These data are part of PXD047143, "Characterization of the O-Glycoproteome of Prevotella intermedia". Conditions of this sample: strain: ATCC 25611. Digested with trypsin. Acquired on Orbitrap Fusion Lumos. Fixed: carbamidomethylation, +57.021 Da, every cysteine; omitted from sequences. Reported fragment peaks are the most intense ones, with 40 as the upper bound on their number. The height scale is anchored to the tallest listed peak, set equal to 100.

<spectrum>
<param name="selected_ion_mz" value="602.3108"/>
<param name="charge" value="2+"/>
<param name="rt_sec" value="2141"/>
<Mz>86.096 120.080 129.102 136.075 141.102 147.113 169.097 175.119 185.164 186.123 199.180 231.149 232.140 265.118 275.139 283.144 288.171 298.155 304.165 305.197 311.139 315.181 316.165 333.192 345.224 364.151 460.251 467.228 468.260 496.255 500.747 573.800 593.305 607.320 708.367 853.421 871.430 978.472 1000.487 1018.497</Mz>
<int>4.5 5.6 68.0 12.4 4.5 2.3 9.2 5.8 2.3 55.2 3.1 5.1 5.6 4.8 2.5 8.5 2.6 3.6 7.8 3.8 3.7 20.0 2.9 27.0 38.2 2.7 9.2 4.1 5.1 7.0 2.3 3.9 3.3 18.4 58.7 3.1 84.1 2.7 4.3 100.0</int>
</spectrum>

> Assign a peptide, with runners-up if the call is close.
GKFYTFDIGR
P(correct): 0.99

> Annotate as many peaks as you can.
Imm-L/I (86.096); Imm-F (120.080); Imm-Y (136.075); b2-NH3 (169.097); y1 (175.119); b2 (186.123); y2 (232.140); internal YT (265.118); internal FY-CO (283.144); y5++ (304.165); a3 (305.197); internal FY (311.139); b3-H2O (315.181); b3-NH3 (316.165); b3 (333.192); y3 (345.224); internal TFD (364.151); y4 (460.251); a4 (468.260); b4 (496.255); y8-H2O++ (500.747); y9++ (573.800); prec-H2O++ (593.305); y5 (607.320); y6 (708.367); y7-H2O (853.421); y7 (871.430); y8-H2O (1000.487); y8 (1018.497)